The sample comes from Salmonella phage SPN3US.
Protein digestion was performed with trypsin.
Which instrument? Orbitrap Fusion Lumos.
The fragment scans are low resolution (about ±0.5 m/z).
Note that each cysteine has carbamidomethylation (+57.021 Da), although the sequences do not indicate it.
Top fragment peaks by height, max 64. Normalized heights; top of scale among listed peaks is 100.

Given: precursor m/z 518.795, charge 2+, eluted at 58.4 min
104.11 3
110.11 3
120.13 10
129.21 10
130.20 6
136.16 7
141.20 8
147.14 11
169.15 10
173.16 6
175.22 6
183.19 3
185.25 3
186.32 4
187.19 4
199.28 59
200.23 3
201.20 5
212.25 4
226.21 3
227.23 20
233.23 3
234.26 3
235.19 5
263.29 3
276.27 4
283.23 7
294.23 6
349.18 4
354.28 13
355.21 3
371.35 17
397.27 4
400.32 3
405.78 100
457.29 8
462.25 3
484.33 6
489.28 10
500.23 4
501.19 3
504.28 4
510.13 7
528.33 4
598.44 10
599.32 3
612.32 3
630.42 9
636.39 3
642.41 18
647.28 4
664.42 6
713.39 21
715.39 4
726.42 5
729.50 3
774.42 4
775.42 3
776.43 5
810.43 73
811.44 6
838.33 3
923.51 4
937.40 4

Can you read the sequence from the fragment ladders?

Neutral precursor mass: 1035.575 Da, from m/z 518.795 at charge 2+.

Starting from water plus a proton (19.018), the y series reads from the C-terminus:
y1 147.14: +128.12 = K/Q
y2 294.23: +147.09 = F
y3 457.29: +163.06 = Y
y4 528.33: +71.04 = A
y5 642.41: +114.08 = N
y6 713.39: +70.98 = A
y7 810.43: +97.04 = P
y8 923.51: +113.08 = L/I
Final y -> MH+: 113.07 = L/I

This spectrum was matched to ILPANAYFK, which has a computed mass of 1035.575 Da. The masses do not tell L from I or K from Q, so that choice is not read from the ladders.

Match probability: 99%
Peaks accounted for: imm. F = 120.13, y1-H2O = 129.21, imm. Y = 136.16, y1 = 147.14, a2 = 199.28, b2 = 227.23, y2-H2O = 276.27, y2 = 294.23, y7(2+) = 405.78, y3 = 457.29, y8(2+) = 462.25, y4 = 528.33, y5 = 642.41, y6 = 713.39, b7-NH3 = 726.42, y7 = 810.43, y7 M+1 = 811.44, y8 = 923.51